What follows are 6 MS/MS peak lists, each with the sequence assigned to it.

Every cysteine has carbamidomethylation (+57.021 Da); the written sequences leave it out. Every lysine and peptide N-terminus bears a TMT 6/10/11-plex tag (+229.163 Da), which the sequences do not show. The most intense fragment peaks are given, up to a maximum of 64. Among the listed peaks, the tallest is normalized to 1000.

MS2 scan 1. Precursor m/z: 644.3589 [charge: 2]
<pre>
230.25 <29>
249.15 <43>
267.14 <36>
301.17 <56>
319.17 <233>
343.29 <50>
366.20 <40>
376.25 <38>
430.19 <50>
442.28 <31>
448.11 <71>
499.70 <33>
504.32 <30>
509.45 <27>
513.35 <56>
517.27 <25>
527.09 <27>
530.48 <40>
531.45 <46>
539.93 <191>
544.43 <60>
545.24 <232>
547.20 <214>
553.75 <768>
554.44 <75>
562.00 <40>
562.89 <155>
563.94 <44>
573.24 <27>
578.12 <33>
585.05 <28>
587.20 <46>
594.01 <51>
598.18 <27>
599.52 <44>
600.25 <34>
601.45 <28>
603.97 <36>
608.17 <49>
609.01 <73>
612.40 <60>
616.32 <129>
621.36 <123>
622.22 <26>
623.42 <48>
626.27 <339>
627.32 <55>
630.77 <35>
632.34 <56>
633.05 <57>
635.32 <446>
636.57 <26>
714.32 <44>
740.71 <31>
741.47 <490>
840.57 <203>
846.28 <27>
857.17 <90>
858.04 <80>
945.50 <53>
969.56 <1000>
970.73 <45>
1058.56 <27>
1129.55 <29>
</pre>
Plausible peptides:
1) IVALDVEHY - very high
Calculated mass: 1286.7073 Da
Bond coverage: 8 of 8
Source protein: Aldehyde oxidase 1 (Aox1, Q9Z0U5)
Stretches of unproven order: none
Peaks accounted for:
319.17	y2
448.11	y3
547.20	y4
945.50	y8
343.29	b1
442.28	b2
513.35	b3
626.27	b4
741.47	b5
840.57	b6
969.56	b7
553.75	b8++
301.17	y2-H2O
430.19	y3-H2O
635.32	precursor-H2O++
627.32	b4 isotope
970.73	b7 isotope

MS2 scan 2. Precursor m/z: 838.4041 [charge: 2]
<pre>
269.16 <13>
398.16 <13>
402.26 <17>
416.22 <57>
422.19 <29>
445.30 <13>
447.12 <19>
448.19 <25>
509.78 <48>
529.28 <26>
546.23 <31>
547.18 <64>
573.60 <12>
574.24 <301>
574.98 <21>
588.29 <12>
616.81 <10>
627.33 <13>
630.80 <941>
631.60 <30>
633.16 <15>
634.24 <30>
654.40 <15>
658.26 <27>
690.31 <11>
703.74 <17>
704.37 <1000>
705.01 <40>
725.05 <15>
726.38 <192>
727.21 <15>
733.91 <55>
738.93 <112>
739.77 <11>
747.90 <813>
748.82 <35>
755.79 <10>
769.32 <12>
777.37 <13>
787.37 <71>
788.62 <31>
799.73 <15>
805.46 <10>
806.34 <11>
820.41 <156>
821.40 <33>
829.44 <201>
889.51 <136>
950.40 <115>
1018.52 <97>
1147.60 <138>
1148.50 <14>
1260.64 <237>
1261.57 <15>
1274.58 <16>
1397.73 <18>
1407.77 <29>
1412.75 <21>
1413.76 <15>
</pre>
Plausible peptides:
1) GDPQVYEELFSY - very high
Calculated mass: 1674.7980 Da
Bond coverage: 6 of 11
Source protein: Eukaryotic translation initiation factor 3 subunit L (Eif3l, A0A8I5ZLD0)
Stretches of unproven order: G1-V5, S11-Y12
Peaks accounted for:
269.16	y2
416.22	y3
529.28	y4
658.26	y5
787.37	y6
950.40	y7
726.38	b5
889.51	b6
1018.52	b7
1147.60	b8
1260.64	b9
1407.77	b10
829.44	precursor-H2O++
727.21	b5 isotope
1148.50	b8 isotope
1261.57	b9 isotope

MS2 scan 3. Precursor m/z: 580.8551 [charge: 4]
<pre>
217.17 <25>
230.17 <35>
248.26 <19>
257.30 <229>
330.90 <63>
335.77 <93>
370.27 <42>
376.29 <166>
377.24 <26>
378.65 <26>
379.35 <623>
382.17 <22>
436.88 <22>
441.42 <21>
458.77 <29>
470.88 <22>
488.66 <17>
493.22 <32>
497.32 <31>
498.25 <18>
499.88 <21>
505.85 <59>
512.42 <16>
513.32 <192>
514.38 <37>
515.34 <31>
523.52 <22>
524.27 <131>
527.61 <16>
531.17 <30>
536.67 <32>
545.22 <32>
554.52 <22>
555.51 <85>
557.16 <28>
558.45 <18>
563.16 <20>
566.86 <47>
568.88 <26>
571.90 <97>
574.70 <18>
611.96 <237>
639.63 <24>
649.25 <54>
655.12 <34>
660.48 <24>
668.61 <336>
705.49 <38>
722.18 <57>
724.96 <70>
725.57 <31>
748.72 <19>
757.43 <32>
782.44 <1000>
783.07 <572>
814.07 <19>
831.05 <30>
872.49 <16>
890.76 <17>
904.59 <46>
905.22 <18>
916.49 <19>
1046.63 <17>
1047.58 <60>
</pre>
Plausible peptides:
1) KFFEVILIDPFHK - very high
Calculated mass: 2319.3963 Da
Bond coverage: 9 of 12
Stretches of unproven order: K1-E4
Peaks accounted for:
376.29	y1
513.32	y2
257.30	y2++
660.48	y3
757.43	y4
379.35	y4++
493.22	y6++
505.85	b4++
555.51	b5++
611.96	b6++
668.61	b7++
724.96	b8++
782.44	b9++
831.05	b10++
904.59	b11++
377.24	y1 isotope
514.38	y2 isotope

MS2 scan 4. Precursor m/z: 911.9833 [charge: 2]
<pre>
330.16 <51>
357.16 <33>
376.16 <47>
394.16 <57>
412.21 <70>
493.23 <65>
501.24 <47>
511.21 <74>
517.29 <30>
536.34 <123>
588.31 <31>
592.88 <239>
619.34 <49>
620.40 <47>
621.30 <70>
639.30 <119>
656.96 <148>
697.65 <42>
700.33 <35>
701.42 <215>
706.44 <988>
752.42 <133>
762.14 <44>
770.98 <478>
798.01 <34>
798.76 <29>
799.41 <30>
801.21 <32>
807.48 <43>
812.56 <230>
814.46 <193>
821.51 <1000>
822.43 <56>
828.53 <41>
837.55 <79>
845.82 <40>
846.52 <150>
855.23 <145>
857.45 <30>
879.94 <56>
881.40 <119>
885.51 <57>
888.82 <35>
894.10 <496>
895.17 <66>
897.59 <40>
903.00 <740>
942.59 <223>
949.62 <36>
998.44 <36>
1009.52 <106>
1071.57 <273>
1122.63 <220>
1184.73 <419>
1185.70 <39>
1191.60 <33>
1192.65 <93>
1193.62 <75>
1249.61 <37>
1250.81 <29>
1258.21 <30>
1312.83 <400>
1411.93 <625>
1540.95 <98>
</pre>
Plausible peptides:
1) EAASILQELQVETY - very high
Calculated mass: 1821.9563 Da
Bond coverage: 10 of 13
Stretches of unproven order: E1-A3, T13-Y14
Peaks accounted for:
511.21	y4
639.30	y5
752.42	y6
881.40	y7
1009.52	y8
1122.63	y9
501.24	b3
588.31	b4
701.42	b5
814.46	b6
942.59	b7
1071.57	b8
1184.73	b9
1312.83	b10
1411.93	b11
1540.95	b12
394.16	y3-H2O
493.23	y4-H2O
621.30	y5-H2O
903.00	precursor-H2O++
1185.70	b9 isotope

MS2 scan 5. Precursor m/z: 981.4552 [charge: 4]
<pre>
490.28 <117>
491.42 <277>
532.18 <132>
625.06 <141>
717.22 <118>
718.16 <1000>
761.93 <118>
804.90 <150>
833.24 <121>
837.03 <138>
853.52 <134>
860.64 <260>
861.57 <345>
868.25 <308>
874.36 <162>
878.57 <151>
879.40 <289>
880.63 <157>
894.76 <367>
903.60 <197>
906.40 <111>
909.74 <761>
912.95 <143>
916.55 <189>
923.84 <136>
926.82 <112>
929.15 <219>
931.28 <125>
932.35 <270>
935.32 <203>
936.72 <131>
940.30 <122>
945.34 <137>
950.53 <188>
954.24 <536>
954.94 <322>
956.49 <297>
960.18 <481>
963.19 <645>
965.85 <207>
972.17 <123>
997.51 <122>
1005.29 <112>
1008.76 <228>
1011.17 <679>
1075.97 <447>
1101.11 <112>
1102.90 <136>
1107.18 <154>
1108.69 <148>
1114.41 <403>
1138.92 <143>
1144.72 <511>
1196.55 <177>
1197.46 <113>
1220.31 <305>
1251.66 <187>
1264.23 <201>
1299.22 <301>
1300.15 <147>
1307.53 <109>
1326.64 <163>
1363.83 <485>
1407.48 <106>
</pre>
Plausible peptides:
1) AKCDEWSVSSNGQIECESAESTEDCIDK picked at isotope +1 - high
2) AKCDEWSVSSN[+0.9840]GQIECESAESTEDCIDK - very low
Either deamidation, or the instrument picked a heavier isotope.
Calculated mass: 3920.7959 Da
Bond coverage: 13 of 27
Stretches of unproven order: A1-E5, S7-V8, N11-Q13, C16-E17, S18-A19, T22-E23, D24-I26, D27-K28
Peaks accounted for (top candidate):
491.42	y2
879.40	y5
1196.55	y8
532.18	b5++
625.06	b6++
718.16	b8++
804.90	b10++
954.94	b13++
1011.17	b14++
1075.97	b15++
1220.31	b17++
1299.22	b19++
1363.83	b20++
1407.48	b21++
916.55	b4-NH3
1197.46	y8 isotope

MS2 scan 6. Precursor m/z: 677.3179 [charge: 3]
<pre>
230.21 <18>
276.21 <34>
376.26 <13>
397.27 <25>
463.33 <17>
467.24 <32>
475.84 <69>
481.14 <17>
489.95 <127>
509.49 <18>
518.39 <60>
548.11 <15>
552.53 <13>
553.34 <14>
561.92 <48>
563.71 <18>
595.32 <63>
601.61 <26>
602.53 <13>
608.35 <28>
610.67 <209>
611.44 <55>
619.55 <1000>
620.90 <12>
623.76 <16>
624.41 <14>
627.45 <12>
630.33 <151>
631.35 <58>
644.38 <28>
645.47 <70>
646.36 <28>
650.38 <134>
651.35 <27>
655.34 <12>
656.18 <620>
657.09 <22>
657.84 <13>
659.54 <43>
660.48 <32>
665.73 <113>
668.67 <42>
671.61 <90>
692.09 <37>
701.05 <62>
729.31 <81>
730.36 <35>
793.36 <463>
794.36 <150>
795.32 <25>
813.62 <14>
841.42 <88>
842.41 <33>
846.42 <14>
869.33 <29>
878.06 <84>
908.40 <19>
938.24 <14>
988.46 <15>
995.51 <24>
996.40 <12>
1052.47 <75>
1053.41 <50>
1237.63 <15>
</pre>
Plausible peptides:
1) GLTEPNHGSDPGSM[+15.9949]ETR - high
2) GLTEPNHGSDP[+15.9949]GSMETR - very low
These differ only in where the modification sits.
Calculated mass: 2028.9374 Da
Bond coverage: 7 of 16
Source protein: Glutaryl-CoA dehydrogenase, mitochondrial (Gcdh, A6IY64)
Stretches of unproven order: G1-E4, P5-N6, P11-E15, T16-R17
Peaks accounted for (top candidate):
276.21	y2
793.36	y7
908.40	y8
995.51	y9
1052.47	y10
595.32	y11++
701.05	y13++
630.33	b4
841.42	b6
489.95	b7++
561.92	b9++
1237.63	b10
619.55	b10++
878.06	b15++
610.67	b10-H2O++ or b10-NH3++
671.61	precursor-H2O+++
631.35	b4 isotope
794.36	y7 isotope
842.41	b6 isotope
996.40	y9 isotope
1053.41	y10 isotope

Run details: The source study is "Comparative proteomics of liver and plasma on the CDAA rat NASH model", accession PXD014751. The sample was sourced from Rattus norvegicus. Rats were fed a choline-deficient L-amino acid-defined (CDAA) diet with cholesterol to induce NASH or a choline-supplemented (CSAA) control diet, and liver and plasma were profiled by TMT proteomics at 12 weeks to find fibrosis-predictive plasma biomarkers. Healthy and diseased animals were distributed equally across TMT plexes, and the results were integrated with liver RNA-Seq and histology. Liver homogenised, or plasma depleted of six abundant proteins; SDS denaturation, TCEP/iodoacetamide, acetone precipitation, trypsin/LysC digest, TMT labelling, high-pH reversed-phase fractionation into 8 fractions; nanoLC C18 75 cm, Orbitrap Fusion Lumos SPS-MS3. Sample details: strain: Han Wistar (RjHan:WI); time: 12 weeks on diet; diet: CDAA and CSAA animals mixed in one TMT plex. The digesting enzyme was trypsin. The measurements used Orbitrap Fusion Lumos as the mass spectrometer and CID for fragmentation. Expect fragment mass errors of up to 0.5 m/z.